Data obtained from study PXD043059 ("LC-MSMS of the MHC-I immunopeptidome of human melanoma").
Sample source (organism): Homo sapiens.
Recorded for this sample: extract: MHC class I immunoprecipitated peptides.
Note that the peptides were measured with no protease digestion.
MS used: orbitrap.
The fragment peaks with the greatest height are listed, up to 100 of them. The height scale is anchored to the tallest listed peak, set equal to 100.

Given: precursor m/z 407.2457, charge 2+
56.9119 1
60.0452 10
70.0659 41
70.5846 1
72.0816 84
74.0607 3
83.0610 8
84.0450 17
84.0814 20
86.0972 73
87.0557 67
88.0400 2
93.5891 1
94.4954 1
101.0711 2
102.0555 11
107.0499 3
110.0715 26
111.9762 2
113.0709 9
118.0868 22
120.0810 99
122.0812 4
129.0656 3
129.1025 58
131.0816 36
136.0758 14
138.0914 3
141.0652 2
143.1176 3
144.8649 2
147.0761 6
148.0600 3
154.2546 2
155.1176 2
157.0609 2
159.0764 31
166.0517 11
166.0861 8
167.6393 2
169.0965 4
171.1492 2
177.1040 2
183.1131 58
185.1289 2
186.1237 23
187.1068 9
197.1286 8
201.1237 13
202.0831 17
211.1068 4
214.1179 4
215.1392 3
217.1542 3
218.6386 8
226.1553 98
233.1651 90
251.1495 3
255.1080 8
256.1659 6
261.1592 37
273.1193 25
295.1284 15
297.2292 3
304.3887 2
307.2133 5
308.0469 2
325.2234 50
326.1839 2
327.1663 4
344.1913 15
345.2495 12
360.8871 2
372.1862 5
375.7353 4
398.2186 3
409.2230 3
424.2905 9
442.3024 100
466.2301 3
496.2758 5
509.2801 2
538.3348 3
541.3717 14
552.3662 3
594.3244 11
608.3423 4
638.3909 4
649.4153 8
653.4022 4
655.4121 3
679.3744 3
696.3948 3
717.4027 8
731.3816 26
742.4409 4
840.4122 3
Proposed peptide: ASNVPKVV [99%]
Molecular formula: C36H64N10O11; Monoisotopic mass: 812.4756 Da; Mass error: +1.5 ppm; Bond coverage: 7 of 7; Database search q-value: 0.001; Taxon: Homo sapiens; Order not fixed by the main ion series: none
Peaks accounted for:
m/z 60.05: Imm-S
m/z 70.07: Imm-P
m/z 72.08: Imm-V
m/z 84.08: Imm-K-NH3
m/z 87.06: Imm-N
m/z 118.09: y1+
m/z 131.08: a2+
m/z 141.07: b2-H2O+
m/z 159.08: b2+
m/z 217.15: y2+
m/z 255.11: b3-H2O+
m/z 273.12: b3+
m/z 325.22: int. VPK
m/z 344.19: a4+
m/z 345.25: y3+
m/z 372.19: b4+
m/z 424.29: y4-H2O+
m/z 442.30: y4+
m/z 541.37: y5+
m/z 638.39: y6-NH3+
m/z 655.41: y6+
m/z 679.37: b7-NH3+
m/z 696.39: b7+
m/z 742.44: y7+